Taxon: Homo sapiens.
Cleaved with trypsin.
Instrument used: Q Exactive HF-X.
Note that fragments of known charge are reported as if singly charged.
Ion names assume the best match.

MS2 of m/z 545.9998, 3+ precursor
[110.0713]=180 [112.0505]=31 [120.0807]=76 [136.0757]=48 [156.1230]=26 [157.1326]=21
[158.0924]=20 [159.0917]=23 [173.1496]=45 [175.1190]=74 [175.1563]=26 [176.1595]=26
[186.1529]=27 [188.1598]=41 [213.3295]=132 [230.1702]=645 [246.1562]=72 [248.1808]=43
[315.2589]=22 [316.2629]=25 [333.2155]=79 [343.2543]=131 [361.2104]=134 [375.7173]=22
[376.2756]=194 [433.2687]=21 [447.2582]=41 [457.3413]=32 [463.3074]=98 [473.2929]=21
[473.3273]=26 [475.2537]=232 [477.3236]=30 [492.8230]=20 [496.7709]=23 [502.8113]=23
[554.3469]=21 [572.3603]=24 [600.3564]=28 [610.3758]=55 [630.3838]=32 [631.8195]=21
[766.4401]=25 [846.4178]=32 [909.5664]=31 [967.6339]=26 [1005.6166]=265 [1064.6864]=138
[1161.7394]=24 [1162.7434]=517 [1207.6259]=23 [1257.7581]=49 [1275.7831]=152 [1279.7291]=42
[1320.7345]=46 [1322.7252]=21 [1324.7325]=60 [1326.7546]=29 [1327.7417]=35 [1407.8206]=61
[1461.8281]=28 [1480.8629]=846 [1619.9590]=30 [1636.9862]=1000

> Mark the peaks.
y1 376.28
y2 463.31
y3 610.38
y4 967.63
y5 1064.69
y6 1161.74
y7 1275.78
b1 361.21
b2 475.25
a1 333.22
a2 447.26
immonium F 120.08
intact tag 230.17

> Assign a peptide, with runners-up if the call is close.
1) [TMT6plex]-MNPPK[TMT6plex]FSK[TMT6plex], almost certain, 99%

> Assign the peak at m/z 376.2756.
The m/z 376.2756 peak is y1, meaning the last residue (K), charge 1+.

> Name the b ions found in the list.
b1 and b2.

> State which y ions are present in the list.
y1, y2, y3, y4, y5, y6 and y7.